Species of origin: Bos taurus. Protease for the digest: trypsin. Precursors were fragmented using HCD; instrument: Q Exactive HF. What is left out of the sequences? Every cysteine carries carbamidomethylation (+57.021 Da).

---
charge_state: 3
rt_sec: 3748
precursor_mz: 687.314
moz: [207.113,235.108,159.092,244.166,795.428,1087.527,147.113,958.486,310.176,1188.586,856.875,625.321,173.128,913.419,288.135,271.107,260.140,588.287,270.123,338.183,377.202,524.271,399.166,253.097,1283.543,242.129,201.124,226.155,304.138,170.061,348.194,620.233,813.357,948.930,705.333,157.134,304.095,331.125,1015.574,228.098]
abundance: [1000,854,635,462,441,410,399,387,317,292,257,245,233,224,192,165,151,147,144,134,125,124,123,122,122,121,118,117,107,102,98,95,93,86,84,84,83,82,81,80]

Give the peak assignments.
y1 +K (147.113); y2 +Y (310.176); y4 +FM (588.287); y9 (1283.543); y12 2+ +QDV (813.357); y13 2+ +S (856.875); y14 2+ +L (913.419); y15 2+ +A (948.930); b2 +YA (235.108); b3 +L (348.194); a2 (207.113); int SQD (331.125)

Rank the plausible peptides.
YALSQDVCTYRDFMYK [99%]
Probable co-eluting peptide: WTEYGLTFTEK (2+, m/z 687.83): b2 (288.135); y3 (377.202); y4 (524.271); y5 (625.321); y7 (795.428); y8 (958.486); y9 (1087.527); y10 (1188.586)